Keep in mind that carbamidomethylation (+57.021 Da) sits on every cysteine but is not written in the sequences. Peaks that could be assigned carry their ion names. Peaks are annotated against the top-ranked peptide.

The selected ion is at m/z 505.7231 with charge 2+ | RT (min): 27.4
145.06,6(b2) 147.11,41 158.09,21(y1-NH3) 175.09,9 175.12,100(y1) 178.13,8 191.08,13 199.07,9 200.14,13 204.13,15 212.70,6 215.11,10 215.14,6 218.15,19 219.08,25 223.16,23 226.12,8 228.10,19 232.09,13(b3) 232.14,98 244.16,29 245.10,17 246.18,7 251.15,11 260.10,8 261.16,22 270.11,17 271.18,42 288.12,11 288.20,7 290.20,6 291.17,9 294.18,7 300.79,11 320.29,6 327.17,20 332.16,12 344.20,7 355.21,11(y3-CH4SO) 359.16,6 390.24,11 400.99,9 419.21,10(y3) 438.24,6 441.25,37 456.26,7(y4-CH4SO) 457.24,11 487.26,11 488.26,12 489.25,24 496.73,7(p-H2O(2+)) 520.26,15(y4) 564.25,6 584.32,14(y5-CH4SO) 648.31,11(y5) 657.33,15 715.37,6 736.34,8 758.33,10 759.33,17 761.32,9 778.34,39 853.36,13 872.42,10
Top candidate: SGSMQTPM[+15.9949]R
ID confidence: secure, 98%
Modified residues: oxidation on M8
Monoisotopic mass: 1009.4321 Da
Precursor mass error: -0.4 ppm
Intensity explained: 21%
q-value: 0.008
Residues whose order the peaks leave open: S1-G2, P7-M8

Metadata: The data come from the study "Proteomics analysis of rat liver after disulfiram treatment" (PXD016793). The sample under study is from Rattus norvegicus. Sample details: strain: Sprague-Dawley; material: liver; treatment: none (standard diet alone); dose: 0 mg/kg body weight; medium: standard diet; time: 12 weeks. Proteins were cut into peptides with trypsin. Note that the data were acquired on Q Exactive with HCD fragmentation.